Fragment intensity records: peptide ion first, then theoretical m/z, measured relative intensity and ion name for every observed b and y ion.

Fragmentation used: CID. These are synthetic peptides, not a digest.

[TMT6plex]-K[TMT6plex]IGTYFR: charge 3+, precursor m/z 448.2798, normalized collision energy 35
175.119 22 y1
294.218 31 b1 2+
322.187 4 y2
350.760 16 b2 2+
379.270 15 b3 2+
429.794 33 b4 2+
485.251 5 y3
511.326 89 b5 2+
584.860 100 b6 2+
586.298 19 y4
587.428 4 b1
643.320 15 y5
756.404 13 y6
757.534 3 b3
1021.645 1 b5

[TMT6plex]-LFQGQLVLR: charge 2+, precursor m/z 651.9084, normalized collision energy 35
288.203 4 y2
314.711 2 y5 2+
343.254 44 b1
387.271 5 y3
490.323 27 b2
500.355 7 y4
618.381 30 b3
628.414 5 y5
675.403 6 b4
685.436 29 y6
803.461 44 b5
813.494 33 y7
916.545 35 b6
960.562 100 y8
1015.614 43 b7
1128.698 35 b8

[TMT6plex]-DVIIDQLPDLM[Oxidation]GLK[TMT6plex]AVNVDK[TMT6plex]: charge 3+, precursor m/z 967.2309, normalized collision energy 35
345.197 22 b1
376.276 56 y1
444.266 22 b2
557.350 33 b3
670.434 22 b4
701.445 22 y9 2+
704.414 22 y4
785.461 100 b5
803.482 11 y5
831.505 56 y11 2+
874.520 22 y6
913.519 33 b6
937.545 78 y13 2+
994.087 11 y14 2+
1013.587 11 b14 2+
1026.603 89 b7
1049.105 33 b15 2+
1058.116 67 y15 2+
1098.639 22 b16 2+
1115.630 22 y16 2+
1172.172 44 y17 2+
1228.714 22 y18 2+
1231.777 22 y7
1238.683 44 b9
1262.708 44 b19 2+
1278.248 22 y19 2+

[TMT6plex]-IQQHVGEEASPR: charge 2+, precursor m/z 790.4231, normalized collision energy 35
272.172 5 y2
343.254 25 b1
344.667 3 y6 2+
359.204 8 y3
430.241 100 y4
446.764 4 b6 2+
471.313 34 b2
511.285 8 b7 2+
555.270 3 y10 2+
559.283 25 y5
575.806 9 b8 2+
599.371 27 b3
611.325 13 b9 2+
619.300 5 y11 2+
654.841 8 b10 2+
688.326 8 y6
703.367 5 b11 2+
736.430 47 b4
745.348 56 y7
835.499 34 b5
844.416 30 y8
892.520 11 b6
981.475 41 y9
1021.563 27 b7
1109.533 24 y10
1150.605 32 b8
1221.642 18 b9
1237.592 41 y11
1308.675 6 b10
1405.727 9 b11

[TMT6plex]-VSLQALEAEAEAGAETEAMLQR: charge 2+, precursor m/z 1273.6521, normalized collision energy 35
416.271 10 b2
529.355 11 b3
547.302 7 y4
618.339 25 y5
657.413 39 b4
688.827 2 y13 2+
728.450 39 b5
747.382 4 y6
841.534 46 b6
848.429 23 y7
853.388 1 y16 2+
909.931 1 y17 2+
970.577 64 b7
977.472 14 y8
1009.478 1 y19 2+
1041.614 37 b8
1048.509 16 y9
1105.531 58 y10
1170.657 54 b9
1176.568 62 y11
1241.694 100 b10
1305.610 32 y12
1370.736 51 b11
1376.647 52 y13
1441.774 28 b12
1498.795 15 b13
1505.690 30 y14
1569.832 12 b14
1576.727 64 y15
1698.875 11 b15
1705.770 40 y16
1799.922 5 b16
1818.854 27 y17
1889.891 14 y18
1928.965 11 b17
2000.002 1 b18

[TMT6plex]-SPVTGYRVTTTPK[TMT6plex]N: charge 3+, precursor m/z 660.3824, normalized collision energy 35
294.189 1 y3 2+
317.202 30 b1
344.713 3 y4 2+
490.319 3 y2
495.782 29 b7 2+
513.323 12 b3
545.316 9 b8 2+
573.346 3 y8 2+
587.371 37 y3
595.840 8 b9 2+
614.371 11 b4
646.364 100 b10 2+
671.393 21 b5
683.388 7 y10 2+
688.419 12 y4
696.888 13 b11 2+
733.912 7 y11 2+
745.414 3 b12 2+
783.446 3 y12 2+
789.467 11 y5
831.972 97 y13 2+
834.456 12 b6
890.514 14 y6
989.583 9 y7
990.557 5 b7
1392.768 1 b11
1489.821 1 b12

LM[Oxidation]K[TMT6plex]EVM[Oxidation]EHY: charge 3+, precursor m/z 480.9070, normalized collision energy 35
182.081 25 y1
261.127 19 b2
309.696 40 b3 2+
319.140 12 y2
347.647 4 y5 2+
374.217 46 b4 2+
412.168 19 y6 2+
423.751 27 b5 2+
448.183 38 y3
497.269 29 b6 2+
561.790 10 b7 2+
590.797 100 y7 2+
595.218 48 y4
618.385 2 b3
630.320 58 b8 2+
664.315 44 y8 2+
694.286 25 y5
747.427 2 b4
823.329 15 y6

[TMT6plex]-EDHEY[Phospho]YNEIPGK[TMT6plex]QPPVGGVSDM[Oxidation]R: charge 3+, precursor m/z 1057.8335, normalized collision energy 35
322.154 7 y2
359.213 3 b1
474.240 28 b2
492.189 2 b5 2+
524.213 2 y4
573.721 1 b6 2+
611.299 5 b3
630.742 3 b7 2+
680.303 2 y6
695.263 7 b8 2+
737.325 5 y7
740.341 7 b4
751.806 2 b9 2+
758.411 2 y12 2+
786.922 3 y13 2+
835.448 38 y14 2+
836.393 29 y8
891.990 15 y15 2+
933.446 4 y9
956.512 2 y16 2+
983.371 3 b5
1007.472 12 b12 2+
1013.533 12 y17 2+
1030.499 100 y10
1071.501 24 b13 2+
1095.065 3 y18 2+
1120.027 2 b14 2+
1146.434 4 b6
1158.557 3 y11
1168.554 3 b15 2+
1216.580 4 y19 2+
1218.088 4 b16 2+
1246.599 3 b17 2+
1260.477 5 b7
1281.101 2 y20 2+
1324.644 5 b19 2+
1349.630 34 y21 2+
1368.160 5 b20 2+
1389.520 12 b8
1407.144 1 y22 2+
1425.673 49 b21 2+
1499.191 2 b22 2+
1502.604 26 b9
1572.837 1 y13
1669.889 7 y14

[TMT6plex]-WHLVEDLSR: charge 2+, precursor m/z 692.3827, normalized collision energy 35
245.635 2 y4 2+
262.151 1 y2
310.156 2 y5 2+
375.235 74 y3
383.234 3 b4 2+
416.250 33 b1
447.755 3 b5 2+
484.762 5 y8 2+
490.262 28 y4
505.269 33 b6 2+
553.308 26 b2
561.811 5 b7 2+
605.327 10 b8 2+
619.305 12 y5
666.393 17 b3
718.373 19 y6
765.461 21 b4
831.457 21 y7
894.503 28 b5
968.516 58 y8
1009.530 100 b6
1122.615 6 b7
1209.646 10 b8